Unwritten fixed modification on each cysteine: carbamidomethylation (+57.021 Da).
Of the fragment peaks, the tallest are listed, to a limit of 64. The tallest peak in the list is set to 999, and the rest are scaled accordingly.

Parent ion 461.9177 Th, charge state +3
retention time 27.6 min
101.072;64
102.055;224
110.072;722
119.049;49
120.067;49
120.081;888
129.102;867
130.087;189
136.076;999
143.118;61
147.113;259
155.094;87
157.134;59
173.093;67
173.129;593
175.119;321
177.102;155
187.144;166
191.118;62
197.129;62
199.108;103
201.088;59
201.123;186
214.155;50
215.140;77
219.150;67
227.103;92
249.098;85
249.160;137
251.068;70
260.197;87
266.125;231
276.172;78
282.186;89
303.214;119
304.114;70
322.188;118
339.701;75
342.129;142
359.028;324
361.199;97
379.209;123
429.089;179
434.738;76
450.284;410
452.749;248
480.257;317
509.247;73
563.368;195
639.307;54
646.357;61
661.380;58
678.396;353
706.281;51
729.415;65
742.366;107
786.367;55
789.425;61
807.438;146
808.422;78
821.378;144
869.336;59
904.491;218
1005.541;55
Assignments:
175.119: y1 +R
303.214: y2 +K
450.284: y3 +F
563.368: y4 +I
282.186: y4(2+)
678.396: y5 +D
339.701: y5(2+)
807.438: y6 +E
904.491: y7 +P
452.749: y7(2+)
1005.541: y8 +T
266.125: b2 +HQ
379.209: b3 +L
480.257: b4 +T
821.378: b7 +PED
789.425: y6-18
249.098: b2-17
361.199: b3-18
187.144: int(LT-28)
197.129: int(LT-18)
199.108: int(TP)
215.140: int(LT)
227.103: int(PE)
276.172: int(FK)
342.129: int(PED)
101.072: immonium Q
102.055: immonium E
110.072: immonium H
120.081: immonium F
Potential peptides: {"HQLTPEDIFKR": 0.99}
Modifications: none
Formula: C62H98N18O18
Mass error: +0.4 ppm
Bond coverage: 9 of 10
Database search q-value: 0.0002
From protein: Ornithine aminotransferase (PMEA_00027097, A0AAU9XNY4)
Residues: 29-39
Observed mass: 1382.731 Da
Residues the ladder does not order: H1-Q2

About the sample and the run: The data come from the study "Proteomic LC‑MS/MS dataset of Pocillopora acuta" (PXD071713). Taxonomy: Pocillopora acuta. Sample details: material: whole larvae (pool of 10); time: planula larva. enzyme=trypsin. Mass spectrometer Q Exactive HF, fragmentation HCD.